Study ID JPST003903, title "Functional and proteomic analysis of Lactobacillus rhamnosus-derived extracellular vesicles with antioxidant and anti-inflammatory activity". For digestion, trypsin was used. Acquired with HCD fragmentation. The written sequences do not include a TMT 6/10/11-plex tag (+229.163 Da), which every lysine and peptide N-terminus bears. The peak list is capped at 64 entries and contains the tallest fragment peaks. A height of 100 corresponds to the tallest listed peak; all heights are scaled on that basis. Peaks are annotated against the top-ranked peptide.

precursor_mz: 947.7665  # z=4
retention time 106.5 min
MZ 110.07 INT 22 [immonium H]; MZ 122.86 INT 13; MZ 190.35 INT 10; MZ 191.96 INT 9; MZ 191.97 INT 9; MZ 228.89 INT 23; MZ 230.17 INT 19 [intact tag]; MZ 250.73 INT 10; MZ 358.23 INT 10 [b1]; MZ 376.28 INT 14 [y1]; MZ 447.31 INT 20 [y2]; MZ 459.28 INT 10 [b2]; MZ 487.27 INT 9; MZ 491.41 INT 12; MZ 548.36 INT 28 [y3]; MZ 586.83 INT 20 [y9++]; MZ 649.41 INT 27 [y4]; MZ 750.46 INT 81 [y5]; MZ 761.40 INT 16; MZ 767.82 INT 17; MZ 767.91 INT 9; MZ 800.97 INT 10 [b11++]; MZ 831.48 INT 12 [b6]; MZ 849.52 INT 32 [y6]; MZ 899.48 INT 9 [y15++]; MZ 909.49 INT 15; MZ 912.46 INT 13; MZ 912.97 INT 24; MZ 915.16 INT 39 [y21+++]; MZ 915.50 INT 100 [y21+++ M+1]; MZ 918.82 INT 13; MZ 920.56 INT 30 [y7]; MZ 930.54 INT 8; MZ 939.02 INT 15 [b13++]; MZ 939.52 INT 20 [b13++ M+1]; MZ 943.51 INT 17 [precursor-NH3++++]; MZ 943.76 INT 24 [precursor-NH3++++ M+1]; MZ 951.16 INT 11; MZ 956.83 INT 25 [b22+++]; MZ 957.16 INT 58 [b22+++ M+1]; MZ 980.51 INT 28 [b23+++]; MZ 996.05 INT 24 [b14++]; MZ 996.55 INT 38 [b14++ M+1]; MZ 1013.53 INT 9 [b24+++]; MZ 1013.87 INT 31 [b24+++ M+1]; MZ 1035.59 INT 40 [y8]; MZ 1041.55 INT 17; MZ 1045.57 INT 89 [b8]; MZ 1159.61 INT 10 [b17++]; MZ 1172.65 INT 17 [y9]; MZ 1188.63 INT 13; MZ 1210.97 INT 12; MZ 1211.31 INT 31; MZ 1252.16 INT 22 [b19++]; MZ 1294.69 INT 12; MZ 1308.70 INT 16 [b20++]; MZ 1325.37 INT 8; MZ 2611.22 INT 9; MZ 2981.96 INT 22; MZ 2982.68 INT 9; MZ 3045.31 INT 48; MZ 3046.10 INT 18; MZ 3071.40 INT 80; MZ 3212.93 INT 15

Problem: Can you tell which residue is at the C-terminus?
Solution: Residue: lysine (K).

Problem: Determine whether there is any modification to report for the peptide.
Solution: Nope.

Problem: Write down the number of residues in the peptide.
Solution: 29 residues in total.

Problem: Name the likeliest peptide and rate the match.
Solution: QTVTTAVDPTKFENPTEGQLHDAVTTTAK (99%)

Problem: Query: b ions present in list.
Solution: b1, b2, b6, b8, b11, b13, b14, b17, b19, b20, b22, b23 and b24.

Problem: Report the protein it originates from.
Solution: Glycine--tRNA ligase beta subunit (glyS, A0AAP8LWQ1), residues 597 to 625.